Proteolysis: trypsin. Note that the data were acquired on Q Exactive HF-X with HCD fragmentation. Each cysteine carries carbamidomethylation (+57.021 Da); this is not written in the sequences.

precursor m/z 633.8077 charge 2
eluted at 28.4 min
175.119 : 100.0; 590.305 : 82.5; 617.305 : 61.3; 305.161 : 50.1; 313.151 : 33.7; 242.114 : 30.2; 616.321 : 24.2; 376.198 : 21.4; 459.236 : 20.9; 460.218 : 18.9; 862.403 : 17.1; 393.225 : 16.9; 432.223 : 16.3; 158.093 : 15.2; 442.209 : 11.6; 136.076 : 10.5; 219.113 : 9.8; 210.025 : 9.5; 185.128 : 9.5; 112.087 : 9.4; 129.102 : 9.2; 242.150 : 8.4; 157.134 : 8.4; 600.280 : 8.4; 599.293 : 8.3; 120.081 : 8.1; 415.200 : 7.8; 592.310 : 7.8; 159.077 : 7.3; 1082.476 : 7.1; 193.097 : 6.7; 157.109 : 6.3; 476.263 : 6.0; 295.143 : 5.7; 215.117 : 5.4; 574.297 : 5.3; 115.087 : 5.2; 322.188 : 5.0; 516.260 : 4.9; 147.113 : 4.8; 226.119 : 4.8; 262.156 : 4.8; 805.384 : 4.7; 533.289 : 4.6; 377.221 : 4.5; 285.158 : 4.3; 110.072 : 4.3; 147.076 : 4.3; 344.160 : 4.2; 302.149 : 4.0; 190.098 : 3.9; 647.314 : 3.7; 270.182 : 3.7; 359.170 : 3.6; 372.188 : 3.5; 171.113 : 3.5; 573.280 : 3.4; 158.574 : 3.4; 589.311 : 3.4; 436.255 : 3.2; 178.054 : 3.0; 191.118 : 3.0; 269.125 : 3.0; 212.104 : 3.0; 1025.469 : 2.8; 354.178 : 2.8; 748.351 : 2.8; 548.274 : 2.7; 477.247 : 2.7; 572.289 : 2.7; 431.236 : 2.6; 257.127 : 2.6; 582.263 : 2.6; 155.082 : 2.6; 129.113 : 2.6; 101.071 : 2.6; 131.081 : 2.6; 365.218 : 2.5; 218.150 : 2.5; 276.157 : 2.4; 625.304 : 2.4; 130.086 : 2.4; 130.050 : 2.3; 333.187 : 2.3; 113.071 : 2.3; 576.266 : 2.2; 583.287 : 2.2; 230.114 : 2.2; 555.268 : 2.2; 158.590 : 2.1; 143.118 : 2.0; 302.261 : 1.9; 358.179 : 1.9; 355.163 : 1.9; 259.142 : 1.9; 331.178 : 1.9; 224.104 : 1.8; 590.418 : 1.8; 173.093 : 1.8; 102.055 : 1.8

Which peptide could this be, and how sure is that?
{"LAGYGGTANESAR": "99%"}

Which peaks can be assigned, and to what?
  175.119 y1
  333.187 y3
  576.266 y5
  647.314 y6
  748.351 y7
  862.403 y9
  1025.469 y10
  1082.476 y11
  185.128 b2
  242.150 b3
  805.384 b9
  157.109 y1-H2O
  158.093 y1-NH3
  157.134 a2
  212.104 internal GTA-H2O
  230.114 internal GTA
  102.055 immonium E
  112.087 immonium R-NH3
  129.113 immonium R
  136.076 immonium Y

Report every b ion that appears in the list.
b2, b3 and b9.

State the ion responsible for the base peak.
The ion observed at m/z 175.119 is y1. It represents the last residue (R), charge 1+.

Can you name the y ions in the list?
y1, y3, y5, y6, y7, y9, y10 and y11.

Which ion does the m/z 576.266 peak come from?
It is y5 at m/z 576.266: the last 5 residues (NESAR), charge 1+.